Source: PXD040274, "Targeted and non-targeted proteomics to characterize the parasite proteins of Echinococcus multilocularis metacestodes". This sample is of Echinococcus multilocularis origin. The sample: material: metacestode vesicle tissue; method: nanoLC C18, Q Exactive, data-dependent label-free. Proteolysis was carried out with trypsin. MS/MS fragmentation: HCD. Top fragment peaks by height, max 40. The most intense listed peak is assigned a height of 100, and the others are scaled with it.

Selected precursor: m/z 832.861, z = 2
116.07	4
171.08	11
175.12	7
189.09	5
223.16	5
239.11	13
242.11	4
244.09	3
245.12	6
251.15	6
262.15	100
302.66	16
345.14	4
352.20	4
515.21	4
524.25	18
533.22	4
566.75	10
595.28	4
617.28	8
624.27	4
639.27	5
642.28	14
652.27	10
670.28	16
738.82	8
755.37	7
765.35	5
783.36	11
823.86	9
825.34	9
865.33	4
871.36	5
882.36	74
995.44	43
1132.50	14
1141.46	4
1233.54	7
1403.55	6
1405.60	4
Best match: STAGDTHLGGEDFDSR 0.99
Elemental formula: C67H101N21O29; Share of listed intensity explained: 92%; Backbone bonds with an ion: 11 of 15; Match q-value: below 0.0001; Neutral mass: 1663.707 Da
Ions assigned: 171.08 is b(2)-H2O+; 175.12 is y(1)+; 189.09 is b(2)+; 223.16 is int HL-CO; 239.11 is int TH; 242.11 is b(3)-H2O+; 244.09 is int AGD; 245.12 is y(2)-NH3+; 251.15 is int HL; 262.15 is y(2)+; 345.14 is int TAGD; 352.20 is int THL; 515.21 is b(6)-H2O+; 524.25 is y(4)+; 533.22 is b(6)+; 566.75 is y(10)++; 617.28 is y(11)++; 639.27 is y(5)+; 642.28 is a(7)+; 652.27 is b(7)-H2O+; 670.28 is b(7)+; 738.82 is y(14)++; 755.37 is a(8)+; 765.35 is b(8)-H2O+; 783.36 is b(8)+; 823.86 is precursor-H2O++; 825.34 is y(7)+; 865.33 is y(8)-NH3+; 882.36 is y(8)+; 995.44 is y(9)+; 1132.50 is y(10)+; 1141.46 is b(12)+; 1233.54 is y(11)+; 1405.60 is y(13)+